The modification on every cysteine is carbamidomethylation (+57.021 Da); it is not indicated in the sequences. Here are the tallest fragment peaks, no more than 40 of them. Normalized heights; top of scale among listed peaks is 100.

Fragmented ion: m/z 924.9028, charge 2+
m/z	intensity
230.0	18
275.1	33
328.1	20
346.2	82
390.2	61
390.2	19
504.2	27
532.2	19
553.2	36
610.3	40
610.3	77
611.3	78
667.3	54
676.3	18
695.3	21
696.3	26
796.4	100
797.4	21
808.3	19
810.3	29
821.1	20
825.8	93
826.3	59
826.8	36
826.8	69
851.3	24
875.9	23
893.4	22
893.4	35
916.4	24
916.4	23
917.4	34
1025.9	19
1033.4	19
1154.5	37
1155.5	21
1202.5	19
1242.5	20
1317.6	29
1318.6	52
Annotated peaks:
m/z 328.1: b3-H2O
m/z 346.2: b3
m/z 390.2: y3
m/z 504.2: a4
m/z 532.2: b4
m/z 553.2: y4
m/z 610.3: y5
m/z 667.3: a5
m/z 695.3: b5
m/z 796.4: y6
m/z 797.4: y6 isotope
m/z 810.3: b6
m/z 825.8: y12^2+
m/z 875.9: y13^2+
m/z 1154.5: y9
m/z 1155.5: y9 isotope
m/z 1317.6: y10
Putative peptide: VVM[+15.9949]WYDNEWGYSQR, probability 99%
Formula: C84H113N21O25S | Monoisotopic mass: 1847.7937 Da | Explained intensity: 51% | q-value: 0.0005 | Stretches of unproven order: N7-E8, S12-R14

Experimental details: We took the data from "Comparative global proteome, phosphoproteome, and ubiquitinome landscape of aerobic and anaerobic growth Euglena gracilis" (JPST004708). The specimen is from Euglena gracilis. Experimental condition: strain: NIES-48; material: cells; treatment: anaerobic (sealed, dark, no shaking, 2 days); medium: nitrogen-free modified Cramer-Myers medium pH 3.5; extract: K-epsilon-GG ubiquitin remnant peptide enrichment; method: timsTOF HT, 60 min gradient, DDA. Peptides were generated by digestion with trypsin. Low-resolution MS/MS; allow 0.5 m/z on fragment masses.